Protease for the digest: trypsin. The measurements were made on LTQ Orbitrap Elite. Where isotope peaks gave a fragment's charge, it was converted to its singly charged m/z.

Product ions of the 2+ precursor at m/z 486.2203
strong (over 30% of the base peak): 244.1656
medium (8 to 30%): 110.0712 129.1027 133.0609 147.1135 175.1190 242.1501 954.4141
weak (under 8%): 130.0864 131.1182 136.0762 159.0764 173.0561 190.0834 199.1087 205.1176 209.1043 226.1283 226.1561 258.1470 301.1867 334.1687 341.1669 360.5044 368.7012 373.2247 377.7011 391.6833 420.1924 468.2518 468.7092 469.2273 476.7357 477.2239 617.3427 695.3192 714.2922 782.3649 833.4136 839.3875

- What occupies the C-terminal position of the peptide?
  Asparagine, i.e. N.

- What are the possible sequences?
  1. TGVHHYSGN | strong

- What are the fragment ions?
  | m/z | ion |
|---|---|
| 110.0712 | Imm-H |
| 133.0609 | y1 |
| 136.0762 | Imm-Y |
| 159.0764 | b2 |
| 173.0561 | y2-17 |
| 190.0834 | y2 |
| 258.1470 | b3 |
| 391.6833 | b7^2+ |
| 420.1924 | b8^2+ |
| 477.2239 | precursor-18^2+ |
| 695.3192 | b6 |
| 714.2922 | y6 |
| 782.3649 | b7 |
| 839.3875 | b8 |